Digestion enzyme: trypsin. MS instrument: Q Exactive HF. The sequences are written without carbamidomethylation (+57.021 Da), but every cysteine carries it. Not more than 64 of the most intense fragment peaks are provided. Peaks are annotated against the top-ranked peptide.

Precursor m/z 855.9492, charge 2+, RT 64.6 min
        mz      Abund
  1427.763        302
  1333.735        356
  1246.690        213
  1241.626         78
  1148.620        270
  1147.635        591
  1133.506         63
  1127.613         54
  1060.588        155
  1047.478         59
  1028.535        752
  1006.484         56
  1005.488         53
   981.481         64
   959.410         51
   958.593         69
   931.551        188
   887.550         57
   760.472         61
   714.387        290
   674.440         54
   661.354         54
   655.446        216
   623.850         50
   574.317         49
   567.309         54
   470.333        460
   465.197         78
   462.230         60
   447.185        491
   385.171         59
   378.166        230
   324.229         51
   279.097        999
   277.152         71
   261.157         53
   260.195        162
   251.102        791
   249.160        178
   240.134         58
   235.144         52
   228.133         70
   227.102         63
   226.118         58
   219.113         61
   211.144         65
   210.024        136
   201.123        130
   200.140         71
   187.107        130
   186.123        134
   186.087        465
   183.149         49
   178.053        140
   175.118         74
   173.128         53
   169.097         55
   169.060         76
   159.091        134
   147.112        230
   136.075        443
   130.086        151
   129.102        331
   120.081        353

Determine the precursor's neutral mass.
Subtract 1.00728 from the m/z and multiply the result by 2: 1709.884 Da.

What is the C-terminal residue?
The residue is lysine (K).

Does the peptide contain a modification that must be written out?
No, none to report.

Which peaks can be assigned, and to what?
147.11 y1+ | 260.20 y2+ | 470.33 y4+ | 655.45 y6+ | 931.55 y8+ | 1060.59 y9+ | 1147.64 y10+ | 574.32 y10++ | 1246.69 y11+ | 623.85 y11++ | 1333.74 y12+ | 279.10 b2+ | 378.17 b3+ | 465.20 b4+ | 129.10 y1-H2O+ | 130.09 y1-NH3+ | 447.19 b4-H2O+ | 251.10 a2+ | 169.10 int(VS-H2O) | 183.15 int(PI-CO) | 186.12 int(GK) | 187.11 int(VS) | 211.14 int(PI) | 324.23 int(PIL) | 462.23 int(FEGK) | 120.08 Imm-F | 136.08 Imm-Y

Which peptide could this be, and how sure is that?
DYVSVSEFEGKPILK 99%